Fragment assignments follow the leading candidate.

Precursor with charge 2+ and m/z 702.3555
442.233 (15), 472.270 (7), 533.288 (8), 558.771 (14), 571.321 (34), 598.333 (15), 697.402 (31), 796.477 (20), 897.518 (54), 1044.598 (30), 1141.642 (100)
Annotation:
442.23 y4
598.33 y6 +GV
697.40 y7 +V
796.48 y8 +V
897.52 y9 +T
1044.60 y10 +F
1141.64 y11 +P
571.32 y11^2
Peptide call: DM[Oxidation]PFTVVGVHSAK (99%)
Molecular formula: C62H98N16O19S
Calculated mass: 1402.6915 Da
Precursor mass error: +3.5 ppm
Share of listed intensity explained: 91%
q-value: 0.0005
Precursor neutral mass: 1402.696 Da
Order not shown by the fragments: D1-M2, G8-V9, H10-K13

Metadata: Sample species: Arabidopsis thaliana. Recorded for this sample: strain: Col-0; time: 2.5 weeks growth; medium: soil, 16 hour photoperiod. Proteins were digested with trypsin. Measurements were performed with Q Exactive as the instrument.